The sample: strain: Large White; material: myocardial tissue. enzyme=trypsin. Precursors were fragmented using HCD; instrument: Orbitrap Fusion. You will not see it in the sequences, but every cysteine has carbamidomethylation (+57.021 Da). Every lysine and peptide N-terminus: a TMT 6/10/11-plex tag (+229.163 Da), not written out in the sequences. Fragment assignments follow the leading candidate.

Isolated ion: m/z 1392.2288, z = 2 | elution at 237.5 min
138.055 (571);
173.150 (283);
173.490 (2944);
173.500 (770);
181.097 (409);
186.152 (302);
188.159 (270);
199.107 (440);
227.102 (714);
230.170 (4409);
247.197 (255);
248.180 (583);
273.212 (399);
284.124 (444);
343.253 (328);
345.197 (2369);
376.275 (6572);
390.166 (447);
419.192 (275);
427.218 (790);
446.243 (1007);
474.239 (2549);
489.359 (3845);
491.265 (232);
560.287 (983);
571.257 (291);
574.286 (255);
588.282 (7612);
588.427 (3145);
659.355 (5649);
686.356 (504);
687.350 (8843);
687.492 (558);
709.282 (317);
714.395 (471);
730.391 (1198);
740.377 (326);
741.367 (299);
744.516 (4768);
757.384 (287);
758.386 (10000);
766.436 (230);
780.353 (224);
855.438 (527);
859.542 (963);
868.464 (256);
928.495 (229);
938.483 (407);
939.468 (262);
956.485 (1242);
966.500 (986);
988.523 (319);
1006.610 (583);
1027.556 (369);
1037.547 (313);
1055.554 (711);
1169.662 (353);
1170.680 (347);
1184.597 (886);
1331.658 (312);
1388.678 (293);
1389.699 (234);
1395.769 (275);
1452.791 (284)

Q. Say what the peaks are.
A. y1 (376.275), y2 (489.359), y3 (588.427), y4 (687.492), y5 (744.516), y6 (859.542), y7 (1006.610), y10 (1395.769), y11 (1452.791), b1 (345.197), b2 (474.239), b3 (588.282), b4 (687.350), b5 (758.386), b6 (855.438), b7 (956.485), b8 (1055.554), b9 (1184.597), b10 (1331.658), b11 (1388.678), b3-NH3 (571.257), b5-H2O (740.377), b5-NH3 (741.367), b7-H2O (938.483), b7-NH3 (939.468), b8-H2O (1037.547), a2 (446.243), a3 (560.287), a4 (659.355), a5 (730.391), a7 (928.495), a8 (1027.556), int. PT-H2O (181.097), int. PT (199.107), int. PE (227.102), int. GPE (284.124), int. PEY (390.166), int. FDGV (419.192), int. PTVE (427.218), int. PTVEF (574.286), int. PEYFDG (709.282), intact tag (230.170)

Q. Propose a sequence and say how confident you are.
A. DENVAPTVEFGPEYFDGVVIK
Confidence: firm
Also possible: none

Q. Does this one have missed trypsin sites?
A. There are none.

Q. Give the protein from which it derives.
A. Titin (A0A480SN35), residues 22726 to 22746 (other genes whose proteins hold it: 18).

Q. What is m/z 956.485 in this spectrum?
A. Ion b7 is the peak at m/z 956.485: the first 7 residues (DENVAPT), charge 1+.

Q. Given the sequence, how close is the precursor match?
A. The calculated value is m/z 1392.2308, and the resulting error is -1.5 ppm.